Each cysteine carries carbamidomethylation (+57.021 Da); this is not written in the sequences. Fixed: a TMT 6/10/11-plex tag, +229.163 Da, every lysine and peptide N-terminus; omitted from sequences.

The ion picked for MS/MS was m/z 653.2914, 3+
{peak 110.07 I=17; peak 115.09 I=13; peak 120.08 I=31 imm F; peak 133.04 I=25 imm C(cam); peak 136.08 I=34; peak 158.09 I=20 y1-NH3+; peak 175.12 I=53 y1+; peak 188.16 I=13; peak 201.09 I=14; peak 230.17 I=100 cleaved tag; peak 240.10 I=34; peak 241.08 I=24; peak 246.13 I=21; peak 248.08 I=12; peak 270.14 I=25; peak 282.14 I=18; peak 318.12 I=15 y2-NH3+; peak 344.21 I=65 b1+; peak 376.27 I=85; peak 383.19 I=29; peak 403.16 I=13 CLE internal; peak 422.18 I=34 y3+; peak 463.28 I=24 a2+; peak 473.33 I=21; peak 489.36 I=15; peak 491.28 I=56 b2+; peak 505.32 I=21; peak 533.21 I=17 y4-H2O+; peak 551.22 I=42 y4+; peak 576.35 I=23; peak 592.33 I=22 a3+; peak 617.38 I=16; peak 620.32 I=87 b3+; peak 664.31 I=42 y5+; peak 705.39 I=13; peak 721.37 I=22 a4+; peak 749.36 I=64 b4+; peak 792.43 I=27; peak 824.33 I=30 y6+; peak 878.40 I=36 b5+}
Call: NFEEEQQCLESCR - 99%
PTMs: only the fixed ones
Formula: C76[13C]4H125N22[15N]O30S2
Calculated monoisotopic mass: 1956.8509 Da
Precursor error: +0.8 ppm
Matched intensity: 63%
Bonds covered: 10 of 12
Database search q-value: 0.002
Protein: Kunitz-type protease inhibitor 1 (SPINT1, O43278)
Termini: one end was not made by the enzyme

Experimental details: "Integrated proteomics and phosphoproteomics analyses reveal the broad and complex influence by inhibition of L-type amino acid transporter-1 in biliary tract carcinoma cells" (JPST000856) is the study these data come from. Organism(s): Homo sapiens. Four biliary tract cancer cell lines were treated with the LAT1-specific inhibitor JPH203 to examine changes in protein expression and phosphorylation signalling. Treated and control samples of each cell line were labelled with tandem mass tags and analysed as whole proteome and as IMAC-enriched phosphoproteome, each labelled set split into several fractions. Experimental condition: strain: KKU-213; material: biliary tract cancer cells; extract: whole proteome. Digestion was done with trypsin. MS used: Q Exactive.